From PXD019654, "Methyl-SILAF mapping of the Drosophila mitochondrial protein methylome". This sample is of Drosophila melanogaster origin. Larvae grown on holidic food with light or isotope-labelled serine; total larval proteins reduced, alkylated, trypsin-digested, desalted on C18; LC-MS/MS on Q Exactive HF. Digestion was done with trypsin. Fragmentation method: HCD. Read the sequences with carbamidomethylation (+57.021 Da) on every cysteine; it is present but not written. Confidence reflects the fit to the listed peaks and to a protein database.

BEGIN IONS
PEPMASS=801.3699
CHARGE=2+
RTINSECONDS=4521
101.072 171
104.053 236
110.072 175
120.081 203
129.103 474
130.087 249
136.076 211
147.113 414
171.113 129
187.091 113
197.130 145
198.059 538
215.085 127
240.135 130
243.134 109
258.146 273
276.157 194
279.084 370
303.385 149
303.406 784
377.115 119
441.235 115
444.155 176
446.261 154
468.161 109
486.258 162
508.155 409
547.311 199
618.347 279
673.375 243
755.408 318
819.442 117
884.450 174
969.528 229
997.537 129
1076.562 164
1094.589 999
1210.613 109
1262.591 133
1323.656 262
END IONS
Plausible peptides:
* M(+15.99)MNDPLEHATGIEK - 0.55
* MM(+15.99)NDPLEHATGIEK - 0.45
The peaks do not settle the modification site.
Protein match: RH49324p (COX5B, Q86NN8)
Residues: 62-75
Taxon: Drosophila melanogaster
Fragment assignments (best match): y10 (1094.589), y1-H2O (129.103), y1 (147.113), b4 (508.155), b2 (279.084), y7 (755.408), y6 (618.347), y2-H2O (258.146), y12 (1323.656), y1-NH3 (130.087), imm M (104.053), y5 (547.311), y2 (276.157), b4-CH4SO (444.155), imm H (110.072), y8 (884.450), y4 (446.261), b12-CH4SO (1262.591), internal GI (171.113), y9 (997.537), b2-CH4SO (215.085), internal LE (243.134)